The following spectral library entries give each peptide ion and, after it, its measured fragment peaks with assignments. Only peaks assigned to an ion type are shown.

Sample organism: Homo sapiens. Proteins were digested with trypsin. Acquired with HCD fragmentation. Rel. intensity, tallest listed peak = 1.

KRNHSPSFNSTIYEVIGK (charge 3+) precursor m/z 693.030
120.08 : 0.146 immonium F
129.10 : 0.507 y1-H2O
130.09 : 0.193 y1-NH3
136.08 : 0.156 immonium Y
147.11 : 0.261 y1
157.10 : 0.127 int SP-CO
185.09 : 0.147 int SP
186.12 : 0.292 y2-H2O
204.13 : 1.000 y2
293.11 : 0.295 int YE
312.17 : 0.112 b5++
317.22 : 0.559 y3
392.18 : 0.239 int YEV
395.21 : 0.155 b7-H2O++
406.20 : 0.115 int IYE
416.29 : 0.402 y4
468.74 : 0.150 b8-H2O++
477.75 : 0.169 b8++
505.26 : 0.173 int IYEV
508.31 : 0.154 a4
525.76 : 0.125 b9-H2O++
526.26 : 0.151 b9-NH3++
534.77 : 0.327 b9++
536.30 : 0.324 b4
545.33 : 0.195 y5
605.32 : 0.378 b5-H2O
606.31 : 0.219 b5-NH3
619.80 : 0.188 b11-H2O++
623.34 : 0.344 b5
628.81 : 0.153 b11++
676.34 : 0.200 b12-H2O++
685.35 : 0.272 b12++
687.03 : 0.158 prec-H2O+++
687.36 : 0.227 prec-NH3+++
708.39 : 0.681 y6
766.89 : 0.148 b13++
789.41 : 0.132 b7-H2O
821.47 : 0.349 y7
822.39 : 0.124 b14-H2O++
822.90 : 0.256 b14-NH3++
831.40 : 0.456 b14++
871.94 : 0.152 b15-H2O++
872.43 : 0.251 b15-NH3++
880.94 : 0.293 b15++
922.52 : 0.334 y8
954.49 : 0.119 b8
1009.56 : 0.300 y9
1123.59 : 0.208 y10
Match probability: 0.99

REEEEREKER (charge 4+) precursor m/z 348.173
102.06 : 0.873 immonium E
112.09 : 0.431 immonium R-NH3
157.11 : 0.169 y1-H2O
158.09 : 0.172 y1-NH3
175.12 : 0.841 y1
258.15 : 0.155 a2
268.14 : 0.204 b2-H2O
269.12 : 0.201 b2-NH3
282.82 : 0.069 y6+++
286.15 : 1.000 b2
304.16 : 0.498 y2
343.67 : 0.305 prec-H2O++++
343.92 : 0.126 prec-NH3++++
359.20 : 0.295 y5++
362.84 : 0.127 b8+++
387.20 : 0.330 a3
397.18 : 0.163 b3-H2O
414.72 : 0.224 y6-H2O++
415.19 : 0.510 b3
423.72 : 0.690 y6++
432.26 : 0.118 y3
479.24 : 0.348 y7-H2O++
488.25 : 0.411 y7++
534.76 : 0.145 b8-H2O++
535.25 : 0.181 b8-NH3++
544.24 : 0.144 b4
Match probability: 0.99

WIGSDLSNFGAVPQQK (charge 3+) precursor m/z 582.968
101.07 : 0.023 immonium Q
120.08 : 0.703 immonium F
129.07 : 0.025 int GA
129.10 : 0.032 y1-H2O
147.11 : 0.037 y1
159.09 : 0.081 immonium W
202.08 : 0.040 int SN
205.10 : 0.023 int FG
226.12 : 0.088 int PQ
250.65 : 0.105 y4++
257.16 : 0.026 y2-H2O
258.14 : 0.053 y2-NH3
272.18 : 0.222 a2
275.17 : 0.073 y2
300.17 : 0.077 b2
354.18 : 0.091 int PQQ
373.17 : 0.029 int IGSD
385.22 : 0.027 y3-H2O
386.20 : 0.038 y3-NH3
482.27 : 0.035 y4-H2O
483.26 : 0.037 y4-NH3
500.28 : 1.000 y4
541.24 : 0.025 b5-H2O
559.25 : 0.094 b5
599.35 : 0.163 y5
670.39 : 0.124 y6
672.33 : 0.043 b6
727.41 : 0.456 y7
741.36 : 0.040 b7-H2O
855.40 : 0.033 b8-H2O
856.38 : 0.056 b8-NH3
873.41 : 0.098 b8
874.48 : 0.084 y8
988.52 : 0.024 y9
1077.50 : 0.025 b10
1131.52 : 0.040 b11-NH3
1148.54 : 0.028 b11
Match probability: 0.99

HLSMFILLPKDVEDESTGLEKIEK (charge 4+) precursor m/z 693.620
102.06 : 0.421 immonium E
104.05 : 0.214 immonium M
110.07 : 0.910 immonium H
120.08 : 1.000 immonium F
129.10 : 0.998 y1-H2O
130.09 : 0.280 y1-NH3
147.11 : 0.408 y1
201.12 : 0.220 int LS
223.15 : 0.503 a2
226.15 : 0.221 int PK
251.15 : 0.695 b2
258.14 : 0.263 y2-H2O
389.24 : 0.144 y3
408.74 : 0.187 y7++
459.27 : 0.157 y8++
502.79 : 0.154 y9++
517.33 : 0.165 y4
569.29 : 0.154 int PKDVE
606.31 : 0.169 y16+++
616.29 : 0.508 b5
646.38 : 0.294 y5
684.32 : 0.321 int PKDVED
729.37 : 0.808 b6
759.46 : 0.192 y6
816.48 : 0.625 y7
819.93 : 0.232 b14++
842.46 : 0.881 b7
875.45 : 0.726 b15-H2O++
908.96 : 0.751 y16++
917.53 : 0.288 y8
955.54 : 0.581 b8
1004.56 : 0.225 y9
Match probability: 0.99